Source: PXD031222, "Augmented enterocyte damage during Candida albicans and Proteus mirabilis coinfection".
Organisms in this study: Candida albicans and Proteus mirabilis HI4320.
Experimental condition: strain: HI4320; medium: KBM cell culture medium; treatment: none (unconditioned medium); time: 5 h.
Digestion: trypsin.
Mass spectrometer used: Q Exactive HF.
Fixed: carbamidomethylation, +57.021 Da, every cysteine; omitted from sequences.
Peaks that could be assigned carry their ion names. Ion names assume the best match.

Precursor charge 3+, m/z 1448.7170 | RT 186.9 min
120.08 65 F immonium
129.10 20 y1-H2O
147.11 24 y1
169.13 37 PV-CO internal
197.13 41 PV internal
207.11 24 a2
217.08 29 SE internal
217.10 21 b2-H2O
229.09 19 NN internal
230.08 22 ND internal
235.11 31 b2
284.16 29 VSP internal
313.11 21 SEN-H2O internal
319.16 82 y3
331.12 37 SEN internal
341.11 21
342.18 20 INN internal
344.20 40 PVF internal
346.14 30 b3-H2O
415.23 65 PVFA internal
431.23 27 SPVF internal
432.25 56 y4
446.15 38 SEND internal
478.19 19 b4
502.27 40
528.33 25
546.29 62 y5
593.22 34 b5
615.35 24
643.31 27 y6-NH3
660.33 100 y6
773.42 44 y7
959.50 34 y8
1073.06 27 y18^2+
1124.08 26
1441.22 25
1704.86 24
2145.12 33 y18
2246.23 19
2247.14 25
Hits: {"FSENDTGVSPVFALGTEYAITPNIATRLEYQWINNIGDK": "90%"}
Formula: C196H295N49O63
Error: -2.2 ppm
Explained intensity: 83%
Bonds covered: 11 of 38
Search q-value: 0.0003
Protein match: Outer membrane protein A (ompA, B4EVD6)
Species: Proteus mirabilis
Order taken from the database: F1-S2, E3-N4, T6-T21, P22-Q31, G37-D38